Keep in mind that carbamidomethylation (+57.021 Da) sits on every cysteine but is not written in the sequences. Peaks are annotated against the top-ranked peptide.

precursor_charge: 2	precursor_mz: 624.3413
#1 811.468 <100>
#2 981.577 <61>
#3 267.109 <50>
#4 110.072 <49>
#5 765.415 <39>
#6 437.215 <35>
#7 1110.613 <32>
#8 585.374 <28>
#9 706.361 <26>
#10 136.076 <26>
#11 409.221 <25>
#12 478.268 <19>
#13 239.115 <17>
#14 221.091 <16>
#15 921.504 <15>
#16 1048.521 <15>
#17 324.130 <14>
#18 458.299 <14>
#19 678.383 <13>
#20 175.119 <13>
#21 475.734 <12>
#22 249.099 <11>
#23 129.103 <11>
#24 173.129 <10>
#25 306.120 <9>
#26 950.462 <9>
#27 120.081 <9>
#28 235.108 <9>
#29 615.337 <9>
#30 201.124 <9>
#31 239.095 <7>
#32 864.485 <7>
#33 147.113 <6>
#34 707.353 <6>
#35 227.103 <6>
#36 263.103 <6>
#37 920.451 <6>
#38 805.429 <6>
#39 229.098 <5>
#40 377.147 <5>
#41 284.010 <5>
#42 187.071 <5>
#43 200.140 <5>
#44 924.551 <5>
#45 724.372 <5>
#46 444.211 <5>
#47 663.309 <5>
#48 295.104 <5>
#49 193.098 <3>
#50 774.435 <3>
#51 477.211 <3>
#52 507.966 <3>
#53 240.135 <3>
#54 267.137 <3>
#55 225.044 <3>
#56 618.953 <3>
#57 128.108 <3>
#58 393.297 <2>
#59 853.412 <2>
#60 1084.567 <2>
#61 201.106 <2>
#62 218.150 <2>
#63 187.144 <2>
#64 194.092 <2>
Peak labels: 175.119: y1 +R | 585.374: y5 | 811.468: y7 +PE | 924.551: y8 +L | 981.577: y9 +G | 1110.613: y10 +E | 267.109: b2 +HE | 324.130: b3 +G | 437.215: b4 +L | 663.309: b6 +PE | 249.099: b2-18 | 306.120: b3-18 | 239.115: a2 | 409.221: a4 | 615.337: prec-18^2 | 173.129: internal VT-28 | 187.071: internal EG | 201.124: internal VT | 227.103: internal PE | 110.072: imm. H
Best candidate: HEGLPEPVTLR (firm, 99%)
PTMs: none
Formula: C55H90N16O17
Precursor mass error: +0.9 ppm
Protein: HLA class I histocompatibility antigen, alpha chain E (HLA-E, P13747)
Position in protein: 284-294
Taxon: Homo sapiens
Precursor neutral mass: 1246.668 Da

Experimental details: Origin (species): Homo sapiens. Tandem mass spectra were obtained by HCD.